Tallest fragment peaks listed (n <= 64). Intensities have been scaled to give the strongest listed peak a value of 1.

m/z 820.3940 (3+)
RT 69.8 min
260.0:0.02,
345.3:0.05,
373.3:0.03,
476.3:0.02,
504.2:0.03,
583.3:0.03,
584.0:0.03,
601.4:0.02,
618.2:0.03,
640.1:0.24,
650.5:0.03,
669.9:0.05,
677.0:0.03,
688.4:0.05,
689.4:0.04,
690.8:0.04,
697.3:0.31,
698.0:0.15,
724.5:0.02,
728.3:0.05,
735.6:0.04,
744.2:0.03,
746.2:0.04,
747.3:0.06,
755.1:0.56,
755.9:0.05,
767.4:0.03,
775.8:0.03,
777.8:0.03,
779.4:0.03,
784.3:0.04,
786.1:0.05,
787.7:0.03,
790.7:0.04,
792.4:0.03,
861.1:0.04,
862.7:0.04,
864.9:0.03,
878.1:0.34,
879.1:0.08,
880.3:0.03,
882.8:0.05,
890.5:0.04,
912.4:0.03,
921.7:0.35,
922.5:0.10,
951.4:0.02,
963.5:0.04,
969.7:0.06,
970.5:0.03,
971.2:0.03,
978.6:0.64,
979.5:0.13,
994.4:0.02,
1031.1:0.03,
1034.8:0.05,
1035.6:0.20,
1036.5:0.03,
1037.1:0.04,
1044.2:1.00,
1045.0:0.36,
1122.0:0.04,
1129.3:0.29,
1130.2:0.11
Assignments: y11²⁺ (640.1) | y12²⁺ +D (697.3) | y13²⁺ +N[+0.9840] (755.1) | y15²⁺ +FV (878.1) | y16²⁺ +S (921.7) | y17²⁺ +N (978.6) | y18²⁺ +M (1044.2) | y20²⁺ +GI (1129.3) | b3 +AMG (260.0) | b4 +I (373.3) | b5 +M (504.2) | b6 +N (618.2) | b9 +SFV (951.4)
Potential peptides:
* AMGIMNSFVN[+0.9840]DIFERIASEASR (medium)
Neutral mass: 2458.160 Da

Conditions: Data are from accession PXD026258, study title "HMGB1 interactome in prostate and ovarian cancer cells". In terms of species, the sample is from Homo sapiens. Experimental condition: material: cancer cells. Protein digestion was performed with trypsin. Tandem mass spectra were obtained on LTQ Orbitrap Velos by means of CID fragmentation. Fragment m/z values are accurate only to about 0.5.